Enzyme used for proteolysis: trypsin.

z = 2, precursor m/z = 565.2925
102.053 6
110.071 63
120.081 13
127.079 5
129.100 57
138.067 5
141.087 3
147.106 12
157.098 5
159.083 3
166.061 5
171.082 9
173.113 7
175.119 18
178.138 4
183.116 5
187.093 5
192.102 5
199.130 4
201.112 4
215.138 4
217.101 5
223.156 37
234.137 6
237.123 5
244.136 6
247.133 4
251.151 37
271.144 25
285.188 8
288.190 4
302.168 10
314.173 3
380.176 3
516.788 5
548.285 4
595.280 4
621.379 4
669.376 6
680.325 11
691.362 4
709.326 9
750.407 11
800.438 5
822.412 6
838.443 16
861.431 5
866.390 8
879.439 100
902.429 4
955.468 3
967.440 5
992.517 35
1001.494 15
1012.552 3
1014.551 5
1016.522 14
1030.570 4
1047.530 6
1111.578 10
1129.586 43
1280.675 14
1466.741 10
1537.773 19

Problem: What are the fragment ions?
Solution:
175.119	y1
595.280	y5
709.326	y6
822.412	y7
879.439	y8
992.517	y9
251.151	b2
955.468	b9
861.431	y8-H2O
223.156	a2
110.071	H immonium

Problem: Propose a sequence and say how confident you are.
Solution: HLGLNAYADR, probability 99%

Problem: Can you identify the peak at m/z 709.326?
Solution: Identity of m/z 709.326: y6 - the last 6 residues (NAYADR), charge 1+.

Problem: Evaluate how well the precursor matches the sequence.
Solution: Against the calculated m/z of 565.2911, the error is +2.5 ppm.

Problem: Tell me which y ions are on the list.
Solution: y1, y5, y6, y7, y8 and y9.